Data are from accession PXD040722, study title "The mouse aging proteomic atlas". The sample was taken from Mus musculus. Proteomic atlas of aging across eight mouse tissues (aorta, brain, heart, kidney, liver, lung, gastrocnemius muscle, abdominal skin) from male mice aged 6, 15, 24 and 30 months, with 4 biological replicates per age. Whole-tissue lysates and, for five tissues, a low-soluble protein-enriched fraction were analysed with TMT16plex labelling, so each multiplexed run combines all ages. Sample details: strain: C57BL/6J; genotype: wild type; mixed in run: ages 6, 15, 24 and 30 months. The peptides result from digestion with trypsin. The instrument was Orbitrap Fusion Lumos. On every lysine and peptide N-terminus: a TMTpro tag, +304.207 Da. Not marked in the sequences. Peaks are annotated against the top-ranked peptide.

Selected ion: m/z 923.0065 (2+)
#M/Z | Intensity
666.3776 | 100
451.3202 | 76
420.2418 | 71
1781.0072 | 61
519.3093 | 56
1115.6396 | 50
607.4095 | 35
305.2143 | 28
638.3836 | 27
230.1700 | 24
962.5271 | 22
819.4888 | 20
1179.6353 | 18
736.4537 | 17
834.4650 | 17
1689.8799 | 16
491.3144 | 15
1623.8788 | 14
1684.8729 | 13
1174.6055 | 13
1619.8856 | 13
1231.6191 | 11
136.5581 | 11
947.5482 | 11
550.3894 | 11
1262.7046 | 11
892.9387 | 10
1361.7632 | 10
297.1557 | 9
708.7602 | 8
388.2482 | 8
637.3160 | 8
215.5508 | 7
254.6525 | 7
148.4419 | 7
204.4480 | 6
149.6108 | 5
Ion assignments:
mz,ion
297.16,internal PAQ
305.21,tag ion
420.24,b1
451.32,y1
491.31,a2
519.31,b2
550.39,y2
607.41,y3
638.38,a3
666.38,b3
736.45,y4
819.49,y5-CH4SO
834.47,b5
947.55,y6-CH4SO
962.53,b6
1115.64,y8-CH4SO
1174.61,b8-CH4SO
1179.64,y8
1262.70,y9-CH4SO
Assignment: DVFPAQM[Oxidation]EGVK
P(correct): 99%
Mods: oxidation on M7 | Calculated mass: 1843.9999 Da | Bond coverage: 9 of 10 | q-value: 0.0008 | Organism: Mus musculus